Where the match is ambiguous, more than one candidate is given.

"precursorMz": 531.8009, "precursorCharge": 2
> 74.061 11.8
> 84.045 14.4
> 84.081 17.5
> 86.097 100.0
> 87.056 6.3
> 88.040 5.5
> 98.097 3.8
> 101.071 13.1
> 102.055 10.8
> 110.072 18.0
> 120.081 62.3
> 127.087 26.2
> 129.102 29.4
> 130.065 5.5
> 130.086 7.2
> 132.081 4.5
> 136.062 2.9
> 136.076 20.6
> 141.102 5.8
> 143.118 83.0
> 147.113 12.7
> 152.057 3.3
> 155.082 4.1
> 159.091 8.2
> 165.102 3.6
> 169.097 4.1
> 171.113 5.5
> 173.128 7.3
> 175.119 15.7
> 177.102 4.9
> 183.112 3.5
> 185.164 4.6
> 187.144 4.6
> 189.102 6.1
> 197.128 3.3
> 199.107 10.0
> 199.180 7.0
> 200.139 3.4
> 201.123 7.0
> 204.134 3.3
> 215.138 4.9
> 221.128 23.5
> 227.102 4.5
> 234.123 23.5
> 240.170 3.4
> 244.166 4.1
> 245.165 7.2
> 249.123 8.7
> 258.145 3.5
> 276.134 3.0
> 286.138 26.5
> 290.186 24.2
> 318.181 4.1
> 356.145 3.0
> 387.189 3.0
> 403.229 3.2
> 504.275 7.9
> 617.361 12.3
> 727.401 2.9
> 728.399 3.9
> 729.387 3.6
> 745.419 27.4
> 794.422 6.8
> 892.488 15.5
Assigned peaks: 86.10 [imm L/I], 143.12 [a1], 120.08 [imm F], 745.42 [y6], 290.19 [a2], 175.12 [y1], 892.49 [y7], 84.05 [imm E-H2O], 101.07 [imm Q], 617.36 [y5], 74.06 [imm T], 102.06 [imm E], 504.28 [y4], 173.13 [internal-TV-CO], 201.12 [internal-TV], 171.11 [b1], 215.14 [internal-LT], 187.14 [internal-LT-CO], 318.18 [b2], 728.40 [y6-NH3], 183.11 [internal-TV-H2O], 197.13 [internal-LT-H2O], 403.23 [y3], 276.13 [internal-FQ]
Match: (cam)-LFQLTVER
Match confidence: 0.70
Other possibilities: something else (prob. 0.30)
Neutral mass: 1061.587 Da

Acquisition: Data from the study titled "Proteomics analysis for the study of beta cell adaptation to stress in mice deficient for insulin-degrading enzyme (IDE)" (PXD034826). Species sampled: Mus musculus. Experimental condition: strain: NOD; material: pancreatic islets. The proteins had been digested by trypsin. Analysis was carried out on timsTOF. Processing: isotope clusters collapsed and converted to charge 1; other peaks left as measured.